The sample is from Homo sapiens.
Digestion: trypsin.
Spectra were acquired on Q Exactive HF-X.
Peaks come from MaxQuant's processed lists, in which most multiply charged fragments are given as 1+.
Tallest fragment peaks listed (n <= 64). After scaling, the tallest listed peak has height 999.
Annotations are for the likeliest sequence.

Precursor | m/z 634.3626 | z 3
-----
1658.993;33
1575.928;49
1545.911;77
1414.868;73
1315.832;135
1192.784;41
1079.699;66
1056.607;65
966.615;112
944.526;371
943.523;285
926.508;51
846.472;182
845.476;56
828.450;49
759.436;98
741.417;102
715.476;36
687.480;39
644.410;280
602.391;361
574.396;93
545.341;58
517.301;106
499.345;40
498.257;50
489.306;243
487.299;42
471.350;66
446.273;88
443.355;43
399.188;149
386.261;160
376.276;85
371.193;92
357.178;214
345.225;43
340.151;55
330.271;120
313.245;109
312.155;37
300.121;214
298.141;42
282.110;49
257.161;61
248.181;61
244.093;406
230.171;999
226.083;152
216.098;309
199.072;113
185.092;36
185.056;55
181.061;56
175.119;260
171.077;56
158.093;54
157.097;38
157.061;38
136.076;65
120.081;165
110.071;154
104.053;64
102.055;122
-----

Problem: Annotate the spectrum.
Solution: y1 175.12 | y3 345.23 | y4 446.27 | y5 545.34 | y6 644.41 | y7 759.44 | y8 846.47 | y9 943.52 | y10 1056.61 | b2 244.09 | b3 357.18 | b5 845.48 | y1-NH3 158.09 | y2-NH3 257.16 | b2-H2O 226.08 | b3-NH3 340.15 | b5-NH3 828.45 | a2 216.10 | int PSD-H2O 282.11 | int PSD 300.12 | int PSDV 399.19 | int PSDVV 498.26 | int LMK(+229.16) 602.39 | int LMK(+229.16)L 715.48 | immonium E 102.06 | immonium M 104.05 | tag ion 230.17

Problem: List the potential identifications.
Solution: NELMK(+229.16)LPSDVVTAVR
Reliability: 0.99
Not ruled out: n/a

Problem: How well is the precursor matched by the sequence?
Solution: The computed m/z is 634.3624; the error is therefore +0.3 ppm.

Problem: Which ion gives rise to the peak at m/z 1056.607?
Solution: The annotation at m/z 1056.607 is y10, which stands for the last 10 residues (LPSDVVTAVR), charge 1+.